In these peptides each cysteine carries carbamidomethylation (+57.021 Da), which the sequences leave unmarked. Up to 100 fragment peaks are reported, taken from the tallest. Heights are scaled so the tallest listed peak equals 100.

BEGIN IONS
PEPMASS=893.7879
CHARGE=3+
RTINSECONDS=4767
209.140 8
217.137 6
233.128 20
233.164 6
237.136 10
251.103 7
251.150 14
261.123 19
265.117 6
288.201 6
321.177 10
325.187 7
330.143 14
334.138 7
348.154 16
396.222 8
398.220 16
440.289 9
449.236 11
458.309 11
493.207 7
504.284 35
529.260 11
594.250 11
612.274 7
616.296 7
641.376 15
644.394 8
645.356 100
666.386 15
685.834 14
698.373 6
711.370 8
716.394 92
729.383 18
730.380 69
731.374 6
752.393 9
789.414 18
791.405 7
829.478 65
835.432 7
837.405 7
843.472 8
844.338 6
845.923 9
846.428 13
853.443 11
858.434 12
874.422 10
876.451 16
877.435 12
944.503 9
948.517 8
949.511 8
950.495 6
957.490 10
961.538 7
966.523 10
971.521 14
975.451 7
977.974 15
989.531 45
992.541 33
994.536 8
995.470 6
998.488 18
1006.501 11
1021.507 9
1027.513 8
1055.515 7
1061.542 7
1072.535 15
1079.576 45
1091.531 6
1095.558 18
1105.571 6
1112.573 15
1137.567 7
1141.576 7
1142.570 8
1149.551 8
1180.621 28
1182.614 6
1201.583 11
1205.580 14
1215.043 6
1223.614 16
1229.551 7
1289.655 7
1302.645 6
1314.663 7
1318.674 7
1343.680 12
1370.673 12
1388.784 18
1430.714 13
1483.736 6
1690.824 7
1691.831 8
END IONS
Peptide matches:
- FLKDDGISIPYSYTSYIAPVQSSK (confident)
PTMs: none | Molecular formula: C124H187N27O39 | Precursor error: -2.3 ppm | Share of listed intensity explained: 52% | Cleavages seen: 15 of 23 | From protein: Protein arginine N-methyltransferase (100115766, A0A7M7G5J0) | Residues: 447-470
Marked peaks:
internal-PY-CO	233.128
a2+	233.164
internal-YS	251.103
internal-PY	261.123
internal-YT	265.117
y3+	321.177
internal-PVQ	325.187
internal-PYS-H2O	330.143
internal-PYS	348.154
internal-APVQ	396.222
y4+	449.236
b4+	504.284
y6+	645.356
y7+	716.394
b7+	789.414
y8+	829.478
y15-NH3++	837.405
y15++	845.923
y15++ isotope	846.428
b8-H2O+	858.434
b8+	876.451
a9+	961.538
b9-H2O+	971.521
b9+	989.531
y9+	992.541
y10+	1079.576
y11+	1180.621
y22-NH3++	1201.583
b22++	1223.614
b12-H2O+	1318.674
y12+	1343.680
y13+	1430.714
y15+	1690.824
y15+ isotope	1691.831

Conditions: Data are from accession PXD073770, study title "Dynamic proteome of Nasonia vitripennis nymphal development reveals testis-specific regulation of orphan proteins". The analysed material came from Nasonia vitripennis. Digest: trypsin. Analysis was carried out on Q Exactive HF.